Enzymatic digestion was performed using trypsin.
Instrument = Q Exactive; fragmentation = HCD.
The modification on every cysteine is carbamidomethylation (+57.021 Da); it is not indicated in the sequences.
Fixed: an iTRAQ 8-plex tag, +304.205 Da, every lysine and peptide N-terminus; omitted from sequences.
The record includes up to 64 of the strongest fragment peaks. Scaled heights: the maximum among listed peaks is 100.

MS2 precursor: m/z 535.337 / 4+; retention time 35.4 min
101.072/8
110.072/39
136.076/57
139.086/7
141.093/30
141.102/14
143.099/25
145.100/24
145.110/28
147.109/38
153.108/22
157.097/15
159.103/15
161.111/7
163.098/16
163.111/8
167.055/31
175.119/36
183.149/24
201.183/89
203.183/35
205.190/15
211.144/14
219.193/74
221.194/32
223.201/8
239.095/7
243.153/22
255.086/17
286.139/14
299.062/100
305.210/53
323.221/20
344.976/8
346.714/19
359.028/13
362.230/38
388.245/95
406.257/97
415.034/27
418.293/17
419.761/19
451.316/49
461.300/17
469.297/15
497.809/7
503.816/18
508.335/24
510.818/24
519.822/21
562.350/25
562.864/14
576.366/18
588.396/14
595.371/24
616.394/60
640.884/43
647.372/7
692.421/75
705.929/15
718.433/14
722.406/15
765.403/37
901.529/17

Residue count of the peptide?
The peptide is 12 residues long.

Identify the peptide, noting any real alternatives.
TPILGDLKPSGK [99%]

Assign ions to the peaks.
286.14,int LGD
305.21,whole tag
346.71,y4 2+
406.26,b1
451.32,y1
508.34,y2
562.86,y5 2+
588.40,a3
595.37,y3
616.39,b3
692.42,y4
718.43,int GDLK
901.53,b6

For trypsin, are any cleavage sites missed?
None were missed.